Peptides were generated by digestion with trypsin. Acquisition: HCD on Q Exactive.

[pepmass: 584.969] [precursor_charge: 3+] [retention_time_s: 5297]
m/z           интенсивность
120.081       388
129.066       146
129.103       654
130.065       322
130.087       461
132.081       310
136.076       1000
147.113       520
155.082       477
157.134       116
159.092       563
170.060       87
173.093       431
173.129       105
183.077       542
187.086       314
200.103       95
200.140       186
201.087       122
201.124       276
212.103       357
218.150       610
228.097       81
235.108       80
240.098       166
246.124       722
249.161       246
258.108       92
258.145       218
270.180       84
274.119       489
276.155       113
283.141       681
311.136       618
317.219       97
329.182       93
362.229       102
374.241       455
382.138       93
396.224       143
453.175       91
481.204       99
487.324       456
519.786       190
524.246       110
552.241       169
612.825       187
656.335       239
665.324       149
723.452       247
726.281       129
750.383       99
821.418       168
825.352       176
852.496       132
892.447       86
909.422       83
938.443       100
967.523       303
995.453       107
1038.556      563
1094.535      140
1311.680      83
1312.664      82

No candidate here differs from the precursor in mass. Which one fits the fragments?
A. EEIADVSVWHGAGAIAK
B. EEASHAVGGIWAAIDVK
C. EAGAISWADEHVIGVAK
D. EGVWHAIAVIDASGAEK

C

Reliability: confident
Peak annotations: int AG 129.066; y1-H2O 129.103; y1-NH3 130.087; y1 147.113; W immonium 159.092; a2 173.093; b2-H2O 183.077; int AGA 200.103; y2-H2O 200.140; b2 201.087; y2-NH3 201.124; y2 218.150; b3-H2O 240.098; int SW-CO 246.124; b3 258.108; int VIG 270.180; int SW 274.119; b4-H2O 311.136; y3 317.219; int GAIS 329.182; y7^2 362.229; y4 374.241; int DEH 382.138; int ADEH 453.175; int DEHV 481.204; y5 487.324; y10^2 519.786; y11^2 612.825; y12^2 656.335; y7 723.452; y8 852.496; y9 967.523; y10 1038.556; y12 1311.680